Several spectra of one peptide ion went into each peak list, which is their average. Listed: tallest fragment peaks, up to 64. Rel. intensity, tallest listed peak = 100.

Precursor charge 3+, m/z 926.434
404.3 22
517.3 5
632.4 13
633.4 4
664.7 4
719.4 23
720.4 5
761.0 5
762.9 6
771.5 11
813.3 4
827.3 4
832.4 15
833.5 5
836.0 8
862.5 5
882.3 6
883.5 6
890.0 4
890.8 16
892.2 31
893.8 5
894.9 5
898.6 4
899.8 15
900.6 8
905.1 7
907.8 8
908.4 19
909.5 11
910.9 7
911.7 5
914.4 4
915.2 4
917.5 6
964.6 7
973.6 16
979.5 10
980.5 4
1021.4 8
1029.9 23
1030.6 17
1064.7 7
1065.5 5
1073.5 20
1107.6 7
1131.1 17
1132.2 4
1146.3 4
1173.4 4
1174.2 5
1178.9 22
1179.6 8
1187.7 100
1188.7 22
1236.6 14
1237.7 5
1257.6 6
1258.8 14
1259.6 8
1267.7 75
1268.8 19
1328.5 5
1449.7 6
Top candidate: AIHM(ox)ALNC(cam)C(cam)GIAGGVEQFISDIC(cam)PK - fairly confident, 90%
Modified residues: oxidation on M4, carbamidomethylation on C8, carbamidomethylation on C9 and carbamidomethylation on C23; Chemical formula: C117H189N33O37S4; Calculated monoisotopic mass: 2776.2805 Da; Matched intensity: 59%; Cleavages seen: 11 of 24; Species: Rattus norvegicus; Stretches of unproven order: A1-I11, G13-V15, P24-K25
Fragment matches: 404.3 (y3), 517.3 (y4), 632.4 (y5), 633.4 (y5 13C), 719.4 (y6), 720.4 (y6 13C), 761.0 (y14++), 771.5 (b15++), 832.4 (y7), 833.5 (y7 13C), 836.0 (b16++), 899.8 (b17++), 973.6 (b18++), 979.5 (y8), 980.5 (y8 13C), 1029.9 (b19++), 1073.5 (b20++), 1107.6 (y9), 1131.1 (b21++), 1187.7 (b22++), 1236.6 (y10), 1237.7 (y10 13C), 1257.6 (b11), 1258.8 (b23-H2O++), 1267.7 (b23++), 1328.5 (b12), 1449.7 (y13)

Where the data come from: Organism(s): Rattus norvegicus. Fragmentation was carried out by CID. Low-resolution MS/MS; allow 0.5 m/z on fragment masses.